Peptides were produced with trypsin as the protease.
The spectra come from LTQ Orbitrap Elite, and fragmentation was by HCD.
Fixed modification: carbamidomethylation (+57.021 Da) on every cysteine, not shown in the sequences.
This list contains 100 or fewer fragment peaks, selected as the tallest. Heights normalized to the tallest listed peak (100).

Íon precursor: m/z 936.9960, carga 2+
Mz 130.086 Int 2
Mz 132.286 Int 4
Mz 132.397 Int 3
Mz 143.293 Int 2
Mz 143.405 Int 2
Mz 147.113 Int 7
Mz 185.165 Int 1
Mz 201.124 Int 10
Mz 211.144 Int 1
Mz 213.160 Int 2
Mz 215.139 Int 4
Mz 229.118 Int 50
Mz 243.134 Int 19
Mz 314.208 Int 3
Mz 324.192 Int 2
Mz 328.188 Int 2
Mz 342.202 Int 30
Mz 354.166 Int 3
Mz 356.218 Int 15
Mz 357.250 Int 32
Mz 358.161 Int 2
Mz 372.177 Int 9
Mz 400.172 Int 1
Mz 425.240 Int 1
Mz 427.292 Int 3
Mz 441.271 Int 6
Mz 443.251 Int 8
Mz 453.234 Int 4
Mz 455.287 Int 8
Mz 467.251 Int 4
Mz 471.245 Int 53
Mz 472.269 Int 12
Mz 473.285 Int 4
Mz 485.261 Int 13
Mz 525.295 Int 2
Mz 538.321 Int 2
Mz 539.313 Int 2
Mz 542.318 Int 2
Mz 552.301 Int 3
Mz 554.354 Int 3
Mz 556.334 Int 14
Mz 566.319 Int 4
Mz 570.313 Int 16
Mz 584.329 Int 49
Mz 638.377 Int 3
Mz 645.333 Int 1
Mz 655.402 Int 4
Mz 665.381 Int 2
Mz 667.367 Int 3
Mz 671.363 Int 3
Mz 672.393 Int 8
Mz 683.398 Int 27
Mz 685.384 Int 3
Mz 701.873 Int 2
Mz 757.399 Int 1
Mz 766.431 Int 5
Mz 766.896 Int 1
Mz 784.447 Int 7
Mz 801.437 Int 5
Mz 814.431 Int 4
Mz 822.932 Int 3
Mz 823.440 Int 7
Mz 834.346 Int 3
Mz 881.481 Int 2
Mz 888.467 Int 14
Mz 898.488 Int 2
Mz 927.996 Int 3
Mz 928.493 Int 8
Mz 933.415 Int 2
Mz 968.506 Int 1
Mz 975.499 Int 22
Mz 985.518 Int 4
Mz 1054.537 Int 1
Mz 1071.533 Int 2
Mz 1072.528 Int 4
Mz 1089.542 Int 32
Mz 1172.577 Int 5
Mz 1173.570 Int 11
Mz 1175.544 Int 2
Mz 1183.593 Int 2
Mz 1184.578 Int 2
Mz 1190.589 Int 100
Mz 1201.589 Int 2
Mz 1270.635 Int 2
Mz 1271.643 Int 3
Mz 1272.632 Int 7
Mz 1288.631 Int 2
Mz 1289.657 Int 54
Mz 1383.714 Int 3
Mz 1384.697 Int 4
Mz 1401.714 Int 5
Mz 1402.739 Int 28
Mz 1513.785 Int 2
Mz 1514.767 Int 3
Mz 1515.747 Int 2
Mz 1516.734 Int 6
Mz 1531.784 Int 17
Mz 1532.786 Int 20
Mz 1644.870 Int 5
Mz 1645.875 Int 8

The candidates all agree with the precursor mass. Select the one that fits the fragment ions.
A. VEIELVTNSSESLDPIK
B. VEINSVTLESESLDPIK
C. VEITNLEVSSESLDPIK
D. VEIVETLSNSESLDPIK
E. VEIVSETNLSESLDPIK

A, sequence VEIELVTNSSESLDPIK. Matched b and y ion counts: 27 for A, 16 for B, 19 for C, 21 for D and 17 for E.

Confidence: high, 99%
Fragment matches: [(147.113, "y1"), (357.250, "y3"), (672.393, "y6"), (801.437, "y7"), (888.467, "y8"), (975.499, "y9"), (1089.542, "y10"), (1190.589, "y11"), (1289.657, "y12"), (645.333, "y12^2"), (1402.739, "y13"), (701.873, "y13^2"), (1531.784, "y14"), (1644.870, "y15"), (822.932, "y15^2"), (229.118, "b2"), (342.202, "b3"), (471.245, "b4"), (584.329, "b5"), (683.398, "b6"), (784.447, "b7"), (898.488, "b8"), (985.518, "b9"), (1201.589, "b11"), (1288.631, "b12"), (1401.714, "b13"), (1516.734, "b14"), (130.086, "y1-NH3"), (1071.533, "y10-H2O"), (1172.577, "y11-H2O"), (1173.570, "y11-NH3"), (1271.643, "y12-H2O"), (1272.632, "y12-NH3"), (1513.785, "y14-H2O"), (1514.767, "y14-NH3"), (814.431, "y15-NH3^2"), (324.192, "b3-H2O"), (453.234, "b4-H2O"), (566.319, "b5-H2O"), (665.381, "b6-H2O"), (766.431, "b7-H2O"), (1054.537, "b10-H2O"), (1183.593, "b11-H2O"), (1184.578, "b11-NH3"), (201.124, "a2"), (314.208, "a3"), (443.251, "a4"), (556.334, "a5"), (655.402, "a6"), (927.996, "prec-H2O^2"), (185.165, "internal-LV-CO"), (211.144, "internal-PI"), (213.160, "internal-LV"), (215.139, "internal-EI-CO"), (243.134, "internal-EI"), (354.166, "internal-EIE-H2O"), (356.218, "internal-IEL"), (372.177, "internal-EIE"), (455.287, "internal-IELV"), (485.261, "internal-EIEL"), (1532.786, "y14 iso1"), (1645.875, "y15 iso1")]